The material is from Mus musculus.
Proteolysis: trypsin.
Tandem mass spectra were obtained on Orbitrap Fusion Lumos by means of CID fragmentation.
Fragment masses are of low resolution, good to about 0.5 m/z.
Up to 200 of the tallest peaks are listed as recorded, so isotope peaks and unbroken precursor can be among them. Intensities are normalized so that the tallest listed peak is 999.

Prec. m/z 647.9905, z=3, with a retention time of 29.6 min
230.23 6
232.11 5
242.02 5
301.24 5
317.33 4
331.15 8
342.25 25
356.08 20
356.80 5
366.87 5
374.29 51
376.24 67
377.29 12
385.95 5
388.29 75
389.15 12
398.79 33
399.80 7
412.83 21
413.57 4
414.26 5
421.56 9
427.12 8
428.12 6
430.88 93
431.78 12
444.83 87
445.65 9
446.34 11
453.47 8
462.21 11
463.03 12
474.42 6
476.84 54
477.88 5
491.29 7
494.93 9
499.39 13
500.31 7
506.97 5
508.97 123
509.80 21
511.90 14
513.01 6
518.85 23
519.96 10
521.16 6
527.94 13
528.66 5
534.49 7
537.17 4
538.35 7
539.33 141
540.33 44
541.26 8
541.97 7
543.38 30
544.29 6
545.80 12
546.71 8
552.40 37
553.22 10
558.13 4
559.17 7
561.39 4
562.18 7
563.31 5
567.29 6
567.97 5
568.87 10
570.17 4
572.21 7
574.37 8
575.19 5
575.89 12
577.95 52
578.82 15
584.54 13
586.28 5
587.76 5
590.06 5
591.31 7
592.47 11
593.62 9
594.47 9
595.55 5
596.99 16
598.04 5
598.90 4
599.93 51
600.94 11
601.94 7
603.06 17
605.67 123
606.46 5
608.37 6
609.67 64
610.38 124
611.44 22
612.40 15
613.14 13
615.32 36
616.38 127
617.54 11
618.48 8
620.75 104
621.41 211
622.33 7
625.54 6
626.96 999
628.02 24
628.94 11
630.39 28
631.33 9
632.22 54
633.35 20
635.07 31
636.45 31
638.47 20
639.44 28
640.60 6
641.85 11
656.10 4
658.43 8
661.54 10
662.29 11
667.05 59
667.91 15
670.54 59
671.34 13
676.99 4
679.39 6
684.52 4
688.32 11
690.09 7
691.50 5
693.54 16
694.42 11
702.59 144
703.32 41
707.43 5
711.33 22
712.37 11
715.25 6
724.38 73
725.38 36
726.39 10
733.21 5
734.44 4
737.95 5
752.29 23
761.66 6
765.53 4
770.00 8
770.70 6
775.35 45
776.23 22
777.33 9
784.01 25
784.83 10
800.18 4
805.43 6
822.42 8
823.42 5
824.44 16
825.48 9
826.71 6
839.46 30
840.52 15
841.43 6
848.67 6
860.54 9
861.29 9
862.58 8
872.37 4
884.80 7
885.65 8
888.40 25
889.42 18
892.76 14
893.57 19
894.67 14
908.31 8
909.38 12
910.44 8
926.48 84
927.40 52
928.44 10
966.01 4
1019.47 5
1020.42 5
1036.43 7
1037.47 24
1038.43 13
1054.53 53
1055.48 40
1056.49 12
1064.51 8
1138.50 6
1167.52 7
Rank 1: [TMT6plex]-NM[Oxidation]M[Oxidation]HIQSDNAYK[TMT6plex]
ID confidence: firm
Modifications: a TMT 6/10/11-plex tag on the N-terminus, oxidation on M2, oxidation on M3 and a TMT 6/10/11-plex tag on K12
Monoisotopic mass: 1940.9490 Da
Cleavages seen: 8 of 11
Precursor neutral mass: 1940.950 Da
Peaks accounted for:
- 376.24: y1
- 377.29: y1 iso1
- 388.29: b4++
- 444.83: b5++
- 508.97: b6++
- 539.33: y2
- 540.33: y2 iso1
- 552.40: b7++
- 609.67: b8++
- 610.38: y3
- 611.44: y3 iso1
- 702.59: b10++
- 724.38: y4
- 725.38: y4 iso1
- 775.35: b4
- 776.23: b4 iso1
- 784.01: b11++
- 839.46: y5
- 840.52: y5 iso1
- 888.40: b5
- 889.42: b5 iso1
- 926.48: y6
- 927.40: y6 iso1
- 1037.47: y7-NH3
- 1038.43: y7-NH3 iso1
- 1054.53: y7
- 1055.48: y7 iso1